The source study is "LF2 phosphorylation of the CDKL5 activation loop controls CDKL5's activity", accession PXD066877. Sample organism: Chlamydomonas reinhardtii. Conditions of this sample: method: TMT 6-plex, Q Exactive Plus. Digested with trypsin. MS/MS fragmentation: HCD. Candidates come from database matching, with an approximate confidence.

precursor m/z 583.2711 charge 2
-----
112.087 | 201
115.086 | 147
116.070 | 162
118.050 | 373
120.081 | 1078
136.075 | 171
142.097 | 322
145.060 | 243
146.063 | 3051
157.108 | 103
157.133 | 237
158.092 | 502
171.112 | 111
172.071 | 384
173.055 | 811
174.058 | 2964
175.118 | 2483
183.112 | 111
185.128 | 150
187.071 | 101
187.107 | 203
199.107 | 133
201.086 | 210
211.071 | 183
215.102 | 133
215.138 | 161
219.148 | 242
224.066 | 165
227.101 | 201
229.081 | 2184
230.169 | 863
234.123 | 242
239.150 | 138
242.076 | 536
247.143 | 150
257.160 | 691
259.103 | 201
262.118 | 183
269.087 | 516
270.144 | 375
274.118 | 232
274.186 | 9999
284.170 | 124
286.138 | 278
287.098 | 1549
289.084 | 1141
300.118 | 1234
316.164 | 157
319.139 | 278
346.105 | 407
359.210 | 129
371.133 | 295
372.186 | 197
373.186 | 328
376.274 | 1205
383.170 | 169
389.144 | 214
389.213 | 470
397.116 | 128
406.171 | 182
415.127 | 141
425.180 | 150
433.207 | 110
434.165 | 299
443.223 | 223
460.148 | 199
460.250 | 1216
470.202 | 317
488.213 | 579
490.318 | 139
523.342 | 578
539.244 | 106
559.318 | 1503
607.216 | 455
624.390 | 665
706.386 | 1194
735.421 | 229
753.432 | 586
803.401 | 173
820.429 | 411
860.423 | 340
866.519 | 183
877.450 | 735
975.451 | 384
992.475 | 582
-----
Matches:
  [Acetyl]-MDGNFVADVR, very high, 99%
Modified residues: acetylation on the N-terminus
Molecular formula: C49H76N14O17S
Calculated monoisotopic mass: 1164.5234 Da
Precursor error: +3.7 ppm
Cleavages seen: 9 of 9
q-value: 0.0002
Protein: Flagellar associated protein (CHLRE_12g536600v5, A0A2K3D574)
Taxon: Chlamydomonas reinhardtii
Ion assignments:
ion	m/z
imm. R-NH3	112.087
imm. F	120.081
internal-DG-CO	145.060
a1+	146.063
y1-H2O+	157.108
y1-NH3+	158.092
internal-VA	171.112
internal-GN	172.071
internal-DG	173.055
b1+	174.058
y1+	175.118
internal-AD	187.071
internal-DV-CO	187.107
internal-DV	215.102
internal-FV-CO	219.148
internal-NF-CO	234.123
internal-FV	247.143
y2-NH3+	257.160
internal-NF	262.118
y2+	274.186
internal-VAD	286.138
internal-DGN	287.098
b2+	289.084
internal-GNF	319.139
b3+	346.105
y3-NH3+	372.186
y3+	389.213
internal-FVAD	433.207
internal-DGNF	434.165
y4-NH3+	443.223
b4+	460.148
y4+	460.250
y5+	559.318
b5+	607.216
y6+	706.386
y7-NH3+	803.401
y7+	820.429
y8-NH3+	860.423
y8+	877.450
y9-NH3+	975.451
y9+	992.475